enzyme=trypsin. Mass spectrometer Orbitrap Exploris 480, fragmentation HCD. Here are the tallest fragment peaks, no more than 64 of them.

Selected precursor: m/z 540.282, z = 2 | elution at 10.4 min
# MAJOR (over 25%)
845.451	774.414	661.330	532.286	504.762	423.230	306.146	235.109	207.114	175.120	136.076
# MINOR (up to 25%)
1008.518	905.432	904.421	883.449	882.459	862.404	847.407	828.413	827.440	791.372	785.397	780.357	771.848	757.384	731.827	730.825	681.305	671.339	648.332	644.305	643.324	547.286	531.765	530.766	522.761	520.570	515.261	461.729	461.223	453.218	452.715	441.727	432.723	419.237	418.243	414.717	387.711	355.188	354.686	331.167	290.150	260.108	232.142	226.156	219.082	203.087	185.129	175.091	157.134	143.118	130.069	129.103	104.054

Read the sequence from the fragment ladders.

Precursor m/z 540.282 at 2+ works out to 1078.549 Da neutral mass.

y series, C-terminal end first, starting from the mass of water plus a proton (19.018):
y1 175.120: +156.102 = R
y2 290.150: +115.030 = D
y3 418.243: +128.093 = K
y4 532.286: +114.043 = N
y5 661.330: +129.044 = E
y6 774.414: +113.084 = L/I
y7 845.451: +71.037 = A
y8 1008.518: +163.067 = Y
How far from the last y ion to MH+? 71.04 = A

b series from the N-terminal end, starting value H+ (1.007):
b2 235.109: +234.102 = tentatively A + Y, or F + S, or H + P, order unknown
b3 306.146: +71.037 = A

It matches AYALENKDR, which is 1078.541 Da by calculation. Note that the steps do not separate L from I.

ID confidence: 99%
Ion assignments: 175.12 y1, 290.15 y2, 418.24 y3, 532.29 y4, 661.33 y5, 331.17 y5++, 774.41 y6, 387.71 y6++, 845.45 y7, 423.23 y7++, 1008.52 y8, 504.76 y8++, 235.11 b2, 306.15 b3, 515.26 y4-NH3, 643.32 y5-H2O, 757.38 y6-NH3, 827.44 y7-H2O, 414.72 y7-NH3++, 644.31 b6-H2O, 207.11 a2, 531.77 precursor-NH3++, 157.13 internal AL-CO, 185.13 internal AL, 136.08 imm(Y)